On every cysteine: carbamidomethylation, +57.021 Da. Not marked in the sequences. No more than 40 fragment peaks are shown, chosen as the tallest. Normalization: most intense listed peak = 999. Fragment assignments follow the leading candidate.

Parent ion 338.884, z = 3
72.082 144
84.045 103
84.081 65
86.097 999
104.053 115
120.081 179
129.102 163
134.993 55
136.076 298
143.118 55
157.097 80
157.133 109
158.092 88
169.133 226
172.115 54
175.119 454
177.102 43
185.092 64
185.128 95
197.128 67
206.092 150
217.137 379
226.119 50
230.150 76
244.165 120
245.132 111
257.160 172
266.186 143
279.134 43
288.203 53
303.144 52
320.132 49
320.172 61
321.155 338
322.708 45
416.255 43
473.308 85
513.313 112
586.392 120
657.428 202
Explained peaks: 244.165: y2 +PK, 473.308: y4 +TK, 586.392: y5 +L, 657.428: y6 +A, 245.132: b2 +LM, 129.102: y1-H2O, 217.137: a2, 84.081: immonium K-NH3, 86.097: immonium L/I, 104.053: immonium M
Call: LMLALTKPK
Match confidence: 0.99
Modified residues: none
Chemical formula: C47H87N11O11S
Monoisotopic mass: 1013.6307 Da
Intensity explained: 40%
Backbone bonds with an ion: 5 of 8
Observed mass: 1013.630 Da
Stretches of unproven order: L1-M2, T6-K7, P8-K9

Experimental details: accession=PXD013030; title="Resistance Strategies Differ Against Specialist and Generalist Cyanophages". Conditions of this sample: organism: Synechococcus; treatment: cyanophage infection. Cleaved with trypsin. Note that the data were acquired on Q Exactive with HCD fragmentation.